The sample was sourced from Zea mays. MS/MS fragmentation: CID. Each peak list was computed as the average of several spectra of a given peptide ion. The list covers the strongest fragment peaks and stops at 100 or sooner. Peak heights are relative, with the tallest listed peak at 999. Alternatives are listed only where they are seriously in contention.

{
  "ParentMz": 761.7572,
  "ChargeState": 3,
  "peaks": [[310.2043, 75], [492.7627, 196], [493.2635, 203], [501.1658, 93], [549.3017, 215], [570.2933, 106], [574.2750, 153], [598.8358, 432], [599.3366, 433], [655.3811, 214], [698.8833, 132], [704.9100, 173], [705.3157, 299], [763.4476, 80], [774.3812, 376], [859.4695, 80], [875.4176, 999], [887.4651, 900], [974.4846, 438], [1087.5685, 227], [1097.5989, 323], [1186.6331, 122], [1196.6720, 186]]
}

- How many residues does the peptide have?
  Peptide length = 21 residues.

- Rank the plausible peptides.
  VVAHYGFIPLVIVIGMNSEPK
Chance of being right: 0.99

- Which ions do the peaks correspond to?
  574.2750 y(5); 705.3157 y(6); 875.4176 y(8); 974.4846 y(9); 1087.5685 y(10); 1186.6331 y(11); 698.8833 y(13)++; 570.2933 b(5); 774.3812 b(7); 887.4651 b(8); 492.7627 b(9)++; 1097.5989 b(10); 549.3017 b(10)++; 1196.6720 b(11); 598.8358 b(11)++; 655.3811 b(12)++; 704.9100 b(13)++; 859.4695 a(8); 310.2043 internal PLV; 493.2635 b(9)++ 13C; 599.3366 b(11)++ 13C

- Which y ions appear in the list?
  y5, y6, y8, y9, y10, y11 and y13.

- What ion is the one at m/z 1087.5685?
  The peak at m/z 1087.5685 is the ion y(10), which here means the last 10 residues (IVIGMNSEPK), charge 1+.

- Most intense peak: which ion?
  The peak at m/z 875.4176 comes from y(8), that is, the last 8 residues (IGMNSEPK), charge 1+.